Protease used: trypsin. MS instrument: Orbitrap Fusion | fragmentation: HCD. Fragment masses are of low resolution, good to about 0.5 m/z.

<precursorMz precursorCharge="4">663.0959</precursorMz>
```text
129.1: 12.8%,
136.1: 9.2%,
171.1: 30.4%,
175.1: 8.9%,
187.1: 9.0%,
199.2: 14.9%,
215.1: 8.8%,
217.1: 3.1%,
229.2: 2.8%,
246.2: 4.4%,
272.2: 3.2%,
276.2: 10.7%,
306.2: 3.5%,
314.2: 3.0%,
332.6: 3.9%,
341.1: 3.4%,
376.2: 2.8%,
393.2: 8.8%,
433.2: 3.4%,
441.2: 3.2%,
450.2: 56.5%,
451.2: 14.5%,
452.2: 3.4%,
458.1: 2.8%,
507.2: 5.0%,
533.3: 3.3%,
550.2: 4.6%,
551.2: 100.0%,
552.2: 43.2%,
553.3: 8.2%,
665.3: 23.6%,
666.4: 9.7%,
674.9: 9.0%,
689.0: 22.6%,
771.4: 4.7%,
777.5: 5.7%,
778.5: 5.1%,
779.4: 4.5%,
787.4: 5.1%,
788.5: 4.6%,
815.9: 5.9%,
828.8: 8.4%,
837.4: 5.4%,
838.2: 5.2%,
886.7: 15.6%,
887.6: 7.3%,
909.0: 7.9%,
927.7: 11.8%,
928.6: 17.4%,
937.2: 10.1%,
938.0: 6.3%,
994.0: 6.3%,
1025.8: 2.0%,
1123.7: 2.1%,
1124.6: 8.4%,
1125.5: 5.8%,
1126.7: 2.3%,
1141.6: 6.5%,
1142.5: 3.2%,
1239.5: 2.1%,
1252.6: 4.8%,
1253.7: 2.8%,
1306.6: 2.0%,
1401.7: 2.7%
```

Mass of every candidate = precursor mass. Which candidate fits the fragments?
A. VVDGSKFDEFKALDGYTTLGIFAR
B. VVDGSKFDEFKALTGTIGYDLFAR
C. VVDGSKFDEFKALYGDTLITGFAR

Answer: C, VVDGSKFDEFKALYGDTLITGFAR.

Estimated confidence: firm
Fragment matches: 175.1 y1, 246.2 y2, 393.2 y3, 450.2 y4, 551.2 y5, 276.2 y5^2, 777.5 y7, 689.0 y18^3, 199.2 b2, 314.2 b3, 458.1 b5, 1124.6 b10, 1252.6 b11, 828.8 b15^2, 886.7 b16^2, 937.2 b17^2, 229.2 y2-NH3, 376.2 y3-NH3, 433.2 y4-NH3, 533.3 y5-H2O, 1306.6 b12-NH3, 171.1 a2, 136.1 Y immonium, 451.2 y4 M+1, 552.2 y5 M+1, 1125.5 b10 M+1, 1253.7 b11 M+1